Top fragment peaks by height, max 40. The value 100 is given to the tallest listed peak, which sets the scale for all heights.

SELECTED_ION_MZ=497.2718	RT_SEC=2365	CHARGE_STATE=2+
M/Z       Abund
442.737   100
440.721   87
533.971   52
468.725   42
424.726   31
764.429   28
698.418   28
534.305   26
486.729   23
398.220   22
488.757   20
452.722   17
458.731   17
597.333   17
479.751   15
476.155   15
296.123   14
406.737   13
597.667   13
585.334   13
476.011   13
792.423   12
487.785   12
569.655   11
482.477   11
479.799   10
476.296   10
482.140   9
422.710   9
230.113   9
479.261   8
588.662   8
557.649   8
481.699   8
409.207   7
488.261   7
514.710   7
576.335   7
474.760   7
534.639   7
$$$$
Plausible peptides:
1. TQKQVLNY (almost certain)
Molecular formula: C44H72N12O14
Explained intensity: 21%
Bonds covered: 4 of 7
From protein: DNA-directed RNA polymerase I subunit RPA2 (POLR1B, Q9H9Y6)
Position in protein: 296-303
Stretches of unproven order: T1-Q2, K3-V5
Fragment annotation: b(2) 230.113 | y(2) 296.123 | b(7)-NH3++ 398.220 | b(7)++ 406.737 | y(3) 409.207 | precursor-H2O++ 488.261 | precursor-NH3++ 488.757 | b(5) 585.334 | b(6) 698.418 | y(6) 764.429

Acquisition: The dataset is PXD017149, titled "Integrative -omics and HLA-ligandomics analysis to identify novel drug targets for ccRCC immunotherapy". Sample origin: Homo sapiens. Sample conditions: material: tumor tissue; clinical group: clear cell renal cell carcinoma; extract: HLA class I peptides (W6/32 immunoprecipitation). Enzyme field: none; sample not digested. Instrument used: LTQ Orbitrap. Fragmentation used: CID.